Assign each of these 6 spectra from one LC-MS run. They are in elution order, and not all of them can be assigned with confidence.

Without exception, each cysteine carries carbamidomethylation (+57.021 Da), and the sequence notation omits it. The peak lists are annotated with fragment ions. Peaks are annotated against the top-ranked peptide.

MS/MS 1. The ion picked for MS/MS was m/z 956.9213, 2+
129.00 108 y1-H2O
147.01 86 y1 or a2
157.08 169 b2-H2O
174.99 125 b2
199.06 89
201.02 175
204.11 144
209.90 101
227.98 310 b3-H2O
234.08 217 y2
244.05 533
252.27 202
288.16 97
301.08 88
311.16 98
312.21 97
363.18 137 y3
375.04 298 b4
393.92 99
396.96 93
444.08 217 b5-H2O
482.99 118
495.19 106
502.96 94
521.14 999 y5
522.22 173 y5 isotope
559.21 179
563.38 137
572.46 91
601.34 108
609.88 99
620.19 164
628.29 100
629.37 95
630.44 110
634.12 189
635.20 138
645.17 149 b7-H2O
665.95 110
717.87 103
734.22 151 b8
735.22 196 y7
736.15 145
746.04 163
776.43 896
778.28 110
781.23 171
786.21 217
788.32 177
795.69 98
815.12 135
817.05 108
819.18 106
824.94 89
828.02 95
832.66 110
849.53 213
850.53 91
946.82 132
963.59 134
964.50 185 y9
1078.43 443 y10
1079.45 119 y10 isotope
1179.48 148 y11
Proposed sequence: SSAESSNATNN(deam)NTLGTESK
Match confidence: tentative
Alternatives: SSAESSNATNNN(deam)TLGTESK, doubtful; SSAESSNATN(deam)NNTLGTESK, doubtful

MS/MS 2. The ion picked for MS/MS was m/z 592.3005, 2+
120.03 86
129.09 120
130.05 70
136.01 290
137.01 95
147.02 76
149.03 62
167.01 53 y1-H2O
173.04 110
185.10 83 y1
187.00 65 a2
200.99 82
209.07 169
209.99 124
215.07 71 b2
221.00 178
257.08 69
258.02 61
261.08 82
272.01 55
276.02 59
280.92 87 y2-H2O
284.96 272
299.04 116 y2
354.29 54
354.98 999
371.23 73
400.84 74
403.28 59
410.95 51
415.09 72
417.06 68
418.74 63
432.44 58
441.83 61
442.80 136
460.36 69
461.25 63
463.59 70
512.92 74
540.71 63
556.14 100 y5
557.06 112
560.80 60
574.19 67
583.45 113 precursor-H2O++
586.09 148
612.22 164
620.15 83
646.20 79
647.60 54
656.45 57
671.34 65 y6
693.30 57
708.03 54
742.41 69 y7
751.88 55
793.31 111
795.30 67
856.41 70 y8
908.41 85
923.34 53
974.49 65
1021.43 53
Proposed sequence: VDINADSAVNR(+10)
Match confidence: fairly confident
Chemical formula: C41[13C]6H80N12[15N]4O19; Order taken from the database: V1-D2, S7-V9

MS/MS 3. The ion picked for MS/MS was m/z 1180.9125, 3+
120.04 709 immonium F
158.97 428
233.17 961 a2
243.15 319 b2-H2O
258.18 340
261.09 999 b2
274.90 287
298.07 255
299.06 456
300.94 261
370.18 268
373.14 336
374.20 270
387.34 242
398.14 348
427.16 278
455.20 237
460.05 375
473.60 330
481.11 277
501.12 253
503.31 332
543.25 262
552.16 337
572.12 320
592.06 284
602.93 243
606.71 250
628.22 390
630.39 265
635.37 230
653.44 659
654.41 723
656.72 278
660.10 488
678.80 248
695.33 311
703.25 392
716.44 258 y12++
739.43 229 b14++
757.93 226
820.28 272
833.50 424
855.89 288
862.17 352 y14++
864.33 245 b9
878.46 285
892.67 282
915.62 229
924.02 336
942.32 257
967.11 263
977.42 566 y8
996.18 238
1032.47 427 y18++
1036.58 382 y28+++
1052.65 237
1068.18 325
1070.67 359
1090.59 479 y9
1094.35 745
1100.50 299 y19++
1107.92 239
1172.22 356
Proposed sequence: LFATSGTADFLSEHGIAVQYLEVLNKDDDDQK with an M+1 precursor
Match confidence: fairly confident
Chemical formula: C156H239N39O55; Order taken from the database: L1-F2, A3-T4, S5-D9, F10-E13, G15-V18, Q19-Y20, L21-V23, N25-K32

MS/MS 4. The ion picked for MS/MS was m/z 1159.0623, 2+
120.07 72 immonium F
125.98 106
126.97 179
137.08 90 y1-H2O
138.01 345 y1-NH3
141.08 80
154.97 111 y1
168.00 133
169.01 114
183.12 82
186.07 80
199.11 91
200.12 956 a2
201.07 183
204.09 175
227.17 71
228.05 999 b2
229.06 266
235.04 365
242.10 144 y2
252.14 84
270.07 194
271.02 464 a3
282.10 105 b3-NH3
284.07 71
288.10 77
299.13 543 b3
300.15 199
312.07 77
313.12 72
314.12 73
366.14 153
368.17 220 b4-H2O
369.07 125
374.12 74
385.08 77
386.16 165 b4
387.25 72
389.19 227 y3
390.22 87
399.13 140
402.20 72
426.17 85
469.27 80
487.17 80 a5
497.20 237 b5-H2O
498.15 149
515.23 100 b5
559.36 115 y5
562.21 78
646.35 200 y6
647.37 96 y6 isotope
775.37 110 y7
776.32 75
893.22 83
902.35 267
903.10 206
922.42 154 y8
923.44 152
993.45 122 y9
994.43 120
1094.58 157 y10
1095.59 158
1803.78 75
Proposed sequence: NIASEPATEYFTAFESGIFSK(+8)
Match confidence: confident
Chemical formula: C100[13C]6H153N21[15N]2O35; Order taken from the database: N1-I2, P6-F11, G17-I18

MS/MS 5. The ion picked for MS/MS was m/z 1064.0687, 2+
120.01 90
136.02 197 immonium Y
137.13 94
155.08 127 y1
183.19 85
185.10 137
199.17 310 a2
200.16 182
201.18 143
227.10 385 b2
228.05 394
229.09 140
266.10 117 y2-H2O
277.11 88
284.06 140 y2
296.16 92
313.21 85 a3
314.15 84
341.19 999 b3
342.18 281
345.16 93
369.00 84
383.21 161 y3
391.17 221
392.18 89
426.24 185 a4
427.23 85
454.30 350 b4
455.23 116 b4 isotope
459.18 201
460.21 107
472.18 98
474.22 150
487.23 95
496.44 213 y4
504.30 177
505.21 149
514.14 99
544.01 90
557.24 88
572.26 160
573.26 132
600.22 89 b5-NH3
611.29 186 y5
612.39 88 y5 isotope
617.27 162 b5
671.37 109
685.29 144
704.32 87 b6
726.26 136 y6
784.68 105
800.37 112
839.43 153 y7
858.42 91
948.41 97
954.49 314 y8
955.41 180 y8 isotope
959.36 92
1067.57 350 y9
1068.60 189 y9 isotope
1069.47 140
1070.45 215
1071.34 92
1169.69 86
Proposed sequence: ILNLYSQDILDLDDLVEK(+8)
Match confidence: confident
Chemical formula: C89[13C]6H155N19[15N]2O33; Order taken from the database: Q7-I9

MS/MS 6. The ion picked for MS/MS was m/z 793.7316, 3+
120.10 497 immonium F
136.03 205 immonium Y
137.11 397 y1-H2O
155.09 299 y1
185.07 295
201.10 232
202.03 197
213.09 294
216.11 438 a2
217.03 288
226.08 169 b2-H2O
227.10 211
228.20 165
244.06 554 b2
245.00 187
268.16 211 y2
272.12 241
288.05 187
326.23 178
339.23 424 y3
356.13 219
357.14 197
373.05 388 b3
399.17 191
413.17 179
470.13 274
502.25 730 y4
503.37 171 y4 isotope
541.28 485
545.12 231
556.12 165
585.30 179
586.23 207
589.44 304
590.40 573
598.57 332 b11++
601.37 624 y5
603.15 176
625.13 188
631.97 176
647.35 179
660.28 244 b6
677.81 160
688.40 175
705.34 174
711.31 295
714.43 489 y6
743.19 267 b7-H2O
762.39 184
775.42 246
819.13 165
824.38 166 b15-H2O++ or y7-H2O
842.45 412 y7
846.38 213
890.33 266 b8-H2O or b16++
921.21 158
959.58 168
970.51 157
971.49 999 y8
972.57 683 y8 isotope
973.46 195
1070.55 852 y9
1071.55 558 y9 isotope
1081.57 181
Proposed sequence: NEETDATFSNSLVEQIVYALK(+8)
Match confidence: confident
Chemical formula: C98[13C]6H163N23[15N]2O38; Order taken from the database: N1-E2, T4-A6, T7-S11

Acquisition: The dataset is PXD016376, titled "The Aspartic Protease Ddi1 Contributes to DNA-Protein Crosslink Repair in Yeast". The analysed material came from Saccharomyces cerevisiae. Sample conditions: material: chromatin fraction. Digestion protease: trypsin. Acquired on Orbitrap Fusion with HCD. Low-resolution MS/MS; allow 0.5 m/z on fragment masses.